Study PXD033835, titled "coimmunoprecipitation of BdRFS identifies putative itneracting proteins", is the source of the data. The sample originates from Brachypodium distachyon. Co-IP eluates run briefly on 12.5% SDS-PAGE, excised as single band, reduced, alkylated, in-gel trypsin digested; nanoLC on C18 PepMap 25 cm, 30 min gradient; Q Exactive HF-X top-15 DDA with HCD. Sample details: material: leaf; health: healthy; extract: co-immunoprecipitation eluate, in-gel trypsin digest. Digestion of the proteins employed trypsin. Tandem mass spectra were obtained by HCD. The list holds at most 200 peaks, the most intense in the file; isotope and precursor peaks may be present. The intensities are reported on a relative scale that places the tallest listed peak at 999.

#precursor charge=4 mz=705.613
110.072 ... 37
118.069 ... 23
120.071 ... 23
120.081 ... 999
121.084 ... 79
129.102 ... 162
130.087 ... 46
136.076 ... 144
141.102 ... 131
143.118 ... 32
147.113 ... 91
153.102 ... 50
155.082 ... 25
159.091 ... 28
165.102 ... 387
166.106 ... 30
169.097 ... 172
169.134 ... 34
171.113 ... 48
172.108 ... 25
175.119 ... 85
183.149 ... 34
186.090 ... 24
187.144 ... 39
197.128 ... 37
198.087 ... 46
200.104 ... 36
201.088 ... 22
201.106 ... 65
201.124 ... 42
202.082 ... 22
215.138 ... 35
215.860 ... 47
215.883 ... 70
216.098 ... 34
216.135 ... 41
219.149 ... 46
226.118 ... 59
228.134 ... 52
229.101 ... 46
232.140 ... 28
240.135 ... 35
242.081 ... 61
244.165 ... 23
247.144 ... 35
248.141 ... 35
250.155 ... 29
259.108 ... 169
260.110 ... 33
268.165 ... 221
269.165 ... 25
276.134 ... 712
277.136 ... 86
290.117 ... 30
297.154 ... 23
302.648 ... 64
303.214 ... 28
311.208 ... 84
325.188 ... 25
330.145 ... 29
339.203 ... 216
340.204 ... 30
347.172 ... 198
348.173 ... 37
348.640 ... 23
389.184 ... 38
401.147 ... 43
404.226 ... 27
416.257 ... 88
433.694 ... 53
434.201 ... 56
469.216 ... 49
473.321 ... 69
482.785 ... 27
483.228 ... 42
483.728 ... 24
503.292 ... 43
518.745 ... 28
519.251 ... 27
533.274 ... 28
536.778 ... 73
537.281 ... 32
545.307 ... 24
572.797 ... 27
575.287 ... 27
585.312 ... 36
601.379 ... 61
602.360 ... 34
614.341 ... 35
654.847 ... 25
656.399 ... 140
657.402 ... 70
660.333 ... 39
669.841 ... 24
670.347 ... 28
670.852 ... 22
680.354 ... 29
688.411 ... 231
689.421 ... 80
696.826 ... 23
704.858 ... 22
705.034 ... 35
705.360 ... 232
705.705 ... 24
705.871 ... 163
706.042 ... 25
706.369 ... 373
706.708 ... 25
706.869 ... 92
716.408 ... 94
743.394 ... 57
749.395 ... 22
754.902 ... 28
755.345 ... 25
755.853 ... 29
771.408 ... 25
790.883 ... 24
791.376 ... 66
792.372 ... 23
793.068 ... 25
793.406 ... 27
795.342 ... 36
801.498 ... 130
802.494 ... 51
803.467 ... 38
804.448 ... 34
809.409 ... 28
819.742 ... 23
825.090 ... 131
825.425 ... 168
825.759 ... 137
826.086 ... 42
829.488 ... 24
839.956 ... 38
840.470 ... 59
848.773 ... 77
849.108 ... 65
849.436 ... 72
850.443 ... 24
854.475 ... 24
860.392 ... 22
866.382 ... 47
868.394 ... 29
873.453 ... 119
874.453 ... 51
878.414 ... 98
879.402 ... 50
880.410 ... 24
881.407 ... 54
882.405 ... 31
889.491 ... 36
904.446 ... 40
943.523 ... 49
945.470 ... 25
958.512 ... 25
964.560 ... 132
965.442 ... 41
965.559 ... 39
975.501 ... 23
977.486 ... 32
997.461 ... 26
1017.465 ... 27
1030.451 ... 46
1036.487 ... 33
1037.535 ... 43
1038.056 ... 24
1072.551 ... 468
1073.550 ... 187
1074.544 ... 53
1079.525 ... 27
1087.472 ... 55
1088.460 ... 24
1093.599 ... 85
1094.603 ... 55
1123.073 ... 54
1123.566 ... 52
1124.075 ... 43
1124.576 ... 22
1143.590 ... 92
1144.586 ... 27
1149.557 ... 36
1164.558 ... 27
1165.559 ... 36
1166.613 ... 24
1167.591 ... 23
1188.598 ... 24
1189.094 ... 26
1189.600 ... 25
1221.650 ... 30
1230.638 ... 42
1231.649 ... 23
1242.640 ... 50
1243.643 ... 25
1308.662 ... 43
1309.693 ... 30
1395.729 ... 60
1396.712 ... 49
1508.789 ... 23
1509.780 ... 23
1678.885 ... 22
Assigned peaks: immonium F (120.081), b2 (276.134), y6 (688.411), b3 (347.172), int. AP (169.097), b2-NH3 (259.108), y23(3+) 13C (825.425), y1-H2O (129.102), immonium Y (136.076), y23(3+) 13C2 (825.759), y8 (964.560), int. AP-CO (141.102), y23(3+) (825.090), y7 (801.498), y1 (147.113), b2 13C (277.136), y9 (1093.599), y6 13C (689.421), immonium F 13C (121.084), y24(3+) (848.773), y24(3+) 13C2 (849.436), y4 (473.321), b16-NH3(2+) (791.376), y24(3+) 13C (849.108), int. PM-CO (201.106), y5 (601.379), y12 (1395.729), y9 13C (1094.603), y21(2+) (1123.073), y21(2+) 13C (1123.566), y7 13C (802.494), int. VA (171.113), y1-NH3 (130.087), int. SQ-H2O (198.087), int. PM (229.101), int. PMGD (401.147), y21(2+) 13C2 (1124.075), y23(3+) 13C3 (826.086), int. LS (201.124), y8 13C (965.559), y15(2+) (839.956), immonium H (110.072), b3 13C (348.173), int. QA (200.104), b22-NH3(2+) (1165.559), y16(2+) (889.491), a2 (248.141), y14(2+) (804.448), int. SQ (216.098), b2-NH3 13C (260.110), int. VA-CO (143.118), y10 (1221.650), b3-NH3 (330.145), y13(2+) (754.902), y2 (303.214), y8(2+) (482.785), y22(2+) 13C (1189.094), int. QA-CO (172.108), y22(2+) 13C2 (1189.600), y11(2+) (654.847), b16-H2O(2+) (790.883), y22(2+) (1188.598), y13 13C (1509.780), y13 (1508.789), int. QAP (297.154), y21(2+) 13C3 (1124.576)
Top candidate: FQAPMGDGTHVAVLSSQEYISQGLRK
Probability correct: 99%
Modified residues: none | Calculated mass: 2818.4072 Da | Protein match: Ribulose bisphosphate carboxylase/oxygenase activase, chloroplastic (LOC100836073, I1IJ15) | Residues: 87-112 | Species: Brachypodium distachyon | Precursor neutral mass: 2818.423 Da | Termini: one end was not made by the enzyme | Order not shown by the fragments: F1-Q2, G6-H10, G23-L24